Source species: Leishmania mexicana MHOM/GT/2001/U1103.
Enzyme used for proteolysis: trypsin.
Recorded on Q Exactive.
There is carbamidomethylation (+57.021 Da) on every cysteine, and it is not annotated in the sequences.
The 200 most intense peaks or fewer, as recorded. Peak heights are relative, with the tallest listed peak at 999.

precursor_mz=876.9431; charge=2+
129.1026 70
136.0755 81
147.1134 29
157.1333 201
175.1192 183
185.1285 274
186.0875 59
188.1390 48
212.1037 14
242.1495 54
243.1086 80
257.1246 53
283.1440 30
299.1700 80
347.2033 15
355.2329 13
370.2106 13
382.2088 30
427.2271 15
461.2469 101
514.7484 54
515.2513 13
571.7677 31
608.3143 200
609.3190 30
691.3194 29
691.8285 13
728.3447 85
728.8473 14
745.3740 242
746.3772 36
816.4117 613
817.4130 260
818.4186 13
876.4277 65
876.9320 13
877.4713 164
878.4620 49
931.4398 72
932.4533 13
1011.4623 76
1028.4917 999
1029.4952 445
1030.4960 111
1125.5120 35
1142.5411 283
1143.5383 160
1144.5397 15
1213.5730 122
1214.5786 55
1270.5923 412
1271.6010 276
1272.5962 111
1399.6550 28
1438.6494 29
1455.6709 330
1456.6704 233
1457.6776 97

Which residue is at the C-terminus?
Arginine (R)

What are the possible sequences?
ALIGQGANPDAHFNTAR
Est. probability: 0.99

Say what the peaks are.
  1028.4917 y9
  816.4117 y7
  1029.4952 y9 M+1
  1270.5923 y12
  1455.6709 y14
  1142.5411 y10
  1271.6010 y12 M+1
  185.1285 b2
  817.4130 y7 M+1
  745.3740 y6
  1456.6704 y14 M+1
  157.1333 a2
  608.3143 y5
  175.1192 y1
  1143.5383 y10 M+1
  1213.5730 y11
  1272.5962 y12 M+2
  1030.4960 y9 M+2
  461.2469 y4
  1457.6776 y14 M+2
  728.3447 y14++
  243.1086 internal GQG
  299.1700 internal IGQ
  1011.4623 y9-NH3
  931.4398 y8
  186.0875 internal GQ
  1214.5786 y11 M+1
  514.7484 y9++
  257.1246 internal QGA
  746.3772 y6 M+1
  1125.5120 y10-NH3
  571.7677 y10++
  609.3190 y5 M+1
  691.3194 y13-NH3++
  1438.6494 y14-NH3
  1144.5397 y10 M+2
  347.2033 y3
  212.1037 internal NP
  728.8473 y14++ M+1
  515.2513 y9++ M+1
  818.4186 y7 M+2
  355.2329 b4

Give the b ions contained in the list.
b2 and b4.